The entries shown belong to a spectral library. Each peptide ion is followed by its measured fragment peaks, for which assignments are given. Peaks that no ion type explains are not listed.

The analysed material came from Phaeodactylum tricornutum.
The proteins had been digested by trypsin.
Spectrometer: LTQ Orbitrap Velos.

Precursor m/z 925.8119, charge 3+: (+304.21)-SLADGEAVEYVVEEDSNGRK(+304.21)
136.0760 70 imm(Y)
229.1180 14 internal-VE
305.2100 28 whole tag
392.2400 61 b1
433.2590 70 y5 2+
490.7750 20 y6 2+
505.3250 36 b2
576.3630 35 b3
619.8150 8 y8 2+
669.3480 17 y9 2+
691.3900 86 b4
718.8750 22 y10 2+
800.4110 23 y11 2+
864.9410 22 y12 2+
877.4520 49 b6
914.4700 15 y13 2+
919.8050 55 precursor-H2O 3+
948.4900 95 b7
980.5430 18 y6
1014.5020 13 y15 2+
1034.5179 13 y16-NH3 2+
1043.0190 52 y16 2+
1047.5540 49 b8
1100.5360 19 y17 2+
1136.0540 33 y18 2+
1163.0680 9 b19 2+
1176.5959 79 b9
1192.5890 23 y19 2+
1238.6270 64 y8
1319.6720 8 y9-H2O
1337.6880 100 y9
1339.6689 45 b10
1436.7629 24 y10
1599.8290 19 y11
1728.8790 17 y12
Conf.: 0.99

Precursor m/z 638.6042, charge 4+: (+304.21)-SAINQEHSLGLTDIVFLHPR
110.0710 8 imm(H)
175.1190 5 y1
201.1230 3 internal-SL
205.1190 5 y3 2+
217.0820 3 internal-TD
261.6590 3 y4 2+
272.1720 17 y2
335.1950 13 y5 2+
364.2460 4 a1
384.7300 7 y6 2+
409.2310 25 y3
441.2730 3 y7 2+
463.2800 5 b2
522.3130 25 y4
542.7840 6 b7 2+
548.3680 3 a3
576.3650 4 b3
586.3020 7 b8 2+
605.8480 6 y10 2+
633.8400 6 b9-H2O 2+
634.1020 2 precursor-H2O 4+
634.3590 6 y11 2+
642.8460 7 b9 2+
662.8430 3 b10-NH3 2+
669.3820 66 y5
671.3520 27 b10 2+
690.4050 3 b4
727.8990 19 b11 2+
768.4510 29 y6
769.9090 2 b12-NH3 2+
778.4240 7 b12 2+
802.9490 3 y14 2+
803.4560 3 y14 2+ 13C
826.9260 11 b13-H2O 2+
835.9340 100 b13 2+
881.5360 3 y7
892.4780 27 b14 2+
942.0080 14 b15 2+
947.5100 4 b6
996.5600 4 y8
1084.5530 3 b7
Conf.: 0.99